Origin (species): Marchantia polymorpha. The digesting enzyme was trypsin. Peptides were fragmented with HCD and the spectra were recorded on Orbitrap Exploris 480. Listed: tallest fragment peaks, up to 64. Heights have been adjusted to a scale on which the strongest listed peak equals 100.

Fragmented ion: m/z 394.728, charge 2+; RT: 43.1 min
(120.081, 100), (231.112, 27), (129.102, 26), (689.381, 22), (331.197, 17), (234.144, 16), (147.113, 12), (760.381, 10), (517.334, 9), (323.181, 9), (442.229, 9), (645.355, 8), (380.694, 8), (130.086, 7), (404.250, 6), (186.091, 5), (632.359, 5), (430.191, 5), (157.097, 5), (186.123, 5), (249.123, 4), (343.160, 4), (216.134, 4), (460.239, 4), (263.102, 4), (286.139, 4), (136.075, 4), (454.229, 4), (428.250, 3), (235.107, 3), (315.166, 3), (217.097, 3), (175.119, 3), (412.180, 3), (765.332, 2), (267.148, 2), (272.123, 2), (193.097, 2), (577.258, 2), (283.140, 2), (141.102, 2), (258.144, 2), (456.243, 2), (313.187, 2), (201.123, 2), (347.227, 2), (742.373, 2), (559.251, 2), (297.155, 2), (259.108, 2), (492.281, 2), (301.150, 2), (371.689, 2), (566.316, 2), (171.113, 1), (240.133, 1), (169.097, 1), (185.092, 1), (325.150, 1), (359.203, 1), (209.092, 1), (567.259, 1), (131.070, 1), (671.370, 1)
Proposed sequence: VGDLGLSK
Confidence in the match: leaning, 80%
Other possibilities: VGDLGISK - doubtful, 20%
These differ only by I and L, which have the same mass.
Interpreted peaks for the leading candidate: {"147.113": "y_1", "234.144": "y_2", "347.227": "y_3", "404.250": "y_4", "517.334": "y_5", "632.359": "y_6", "689.381": "y_7", "157.097": "b_2", "272.123": "b_3", "442.229": "b_5", "130.086": "y_1-NH3", "216.134": "y_2-H2O", "671.370": "y_7-H2O", "129.102": "a_2", "240.133": "internal GLS-H2O", "258.144": "internal GLS", "286.139": "internal GDL", "343.160": "internal GDLG"}
Looks chimeric with: EFFDGKEPSK [z=3] - y_3 331.197, y_4 460.239, y_6 645.355, y_7 760.381